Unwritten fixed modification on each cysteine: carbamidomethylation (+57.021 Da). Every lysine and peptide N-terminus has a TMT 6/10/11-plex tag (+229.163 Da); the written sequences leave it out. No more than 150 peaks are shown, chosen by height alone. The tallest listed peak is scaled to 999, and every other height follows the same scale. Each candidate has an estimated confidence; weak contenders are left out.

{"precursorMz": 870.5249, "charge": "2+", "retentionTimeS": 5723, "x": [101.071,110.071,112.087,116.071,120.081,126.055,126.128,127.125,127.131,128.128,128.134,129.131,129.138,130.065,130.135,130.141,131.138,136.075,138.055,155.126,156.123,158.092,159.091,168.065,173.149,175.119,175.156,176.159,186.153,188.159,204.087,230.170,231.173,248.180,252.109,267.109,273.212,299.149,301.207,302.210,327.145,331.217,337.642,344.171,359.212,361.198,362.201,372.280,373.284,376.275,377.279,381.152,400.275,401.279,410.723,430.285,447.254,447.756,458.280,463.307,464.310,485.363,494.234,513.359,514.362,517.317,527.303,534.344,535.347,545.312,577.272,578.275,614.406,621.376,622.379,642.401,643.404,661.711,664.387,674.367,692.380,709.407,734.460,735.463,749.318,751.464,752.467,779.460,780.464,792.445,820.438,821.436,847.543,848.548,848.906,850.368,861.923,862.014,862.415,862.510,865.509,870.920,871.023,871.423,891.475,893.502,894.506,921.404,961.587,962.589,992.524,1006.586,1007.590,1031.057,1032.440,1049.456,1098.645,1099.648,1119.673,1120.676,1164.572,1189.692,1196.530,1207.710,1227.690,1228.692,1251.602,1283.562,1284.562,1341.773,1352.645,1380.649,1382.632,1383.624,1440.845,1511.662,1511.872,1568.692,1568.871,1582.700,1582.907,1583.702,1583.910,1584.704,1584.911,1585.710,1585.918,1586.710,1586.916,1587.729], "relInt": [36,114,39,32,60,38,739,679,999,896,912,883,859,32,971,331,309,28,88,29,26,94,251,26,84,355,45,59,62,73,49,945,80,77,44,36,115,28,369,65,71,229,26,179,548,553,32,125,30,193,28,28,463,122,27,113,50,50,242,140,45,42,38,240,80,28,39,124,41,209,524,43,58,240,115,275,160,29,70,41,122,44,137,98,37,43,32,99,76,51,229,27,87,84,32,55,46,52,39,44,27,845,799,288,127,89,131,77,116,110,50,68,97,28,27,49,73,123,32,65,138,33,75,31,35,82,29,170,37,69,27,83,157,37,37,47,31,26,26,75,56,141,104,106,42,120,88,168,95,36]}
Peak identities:
y1 +K 376.275
y2 +S 463.307
y3 +A 534.344
y4 +S 621.376
y5 +L 734.460
y6 +L 847.543
y7 +N 961.587
y8 +H 1098.645
y9 +E 1227.690
b1 +A 301.207
b2 +V 400.275
b3 +I 513.359
b4 +E 642.401
b5 +H 779.460
b6 +N 893.502
b6^2 447.254
b7 +L 1006.586
b8 +L 1119.673
y3-NH3 517.317
a1 273.212
a2 372.280
a3 485.363
a4 614.406
a5 751.464
a6 865.509
precursor-NH3^2 862.014
internal EHN 381.152
internal IEHN 494.234
imm. H 110.071
tag ion 230.170
tag reporter 126.128
tag reporter 127.125
tag reporter 127.131
tag reporter 128.128
tag reporter 128.134
tag reporter 129.131
tag reporter 129.138
tag reporter 130.135
tag reporter 130.141
tag reporter 131.138
tag ion M+1 231.173
b1 M+1 302.210
a2 M+1 373.284
y1 M+1 377.279
b2 M+1 401.279
b6^2 M+1 447.756
y2 M+1 464.310
b3 M+1 514.362
y3 M+1 535.347
y4 M+1 622.379
b4 M+1 643.404
y5 M+1 735.463
a5 M+1 752.467
b5 M+1 780.464
y6 M+1 848.548
precursor-NH3^2 M+1 862.510
y7 M+1 962.589
Possible identities: {"AVIEHNLLSASK": "99%"}
Modified residues: only the fixed ones | Precursor mass error: +0.3 ppm | Intensity explained: 57% | Backbone bonds with an ion: 11 of 11 | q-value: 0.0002 | Taxon: Mus musculus
Probable co-eluting peptide: EVSFQATGDSEWR (2+, m/z 870.92): y1 175.119, y2 361.198, b2 458.280, b3 545.312, y4 577.272, b4 692.380, y6 749.318, b5 820.438, y7 850.368, b6 891.475, y8 921.404, b7 992.524, y9 1049.456, b9 1164.572, y10 1196.530, b10 1251.602, y11 1283.562, b11 1380.649, y12 1382.632

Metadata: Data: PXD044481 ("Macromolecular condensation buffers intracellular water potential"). Sample origin: Mus musculus. The proteins were cleaved with trypsin. The fragmentation method was HCD, and the measurements were made on Q Exactive.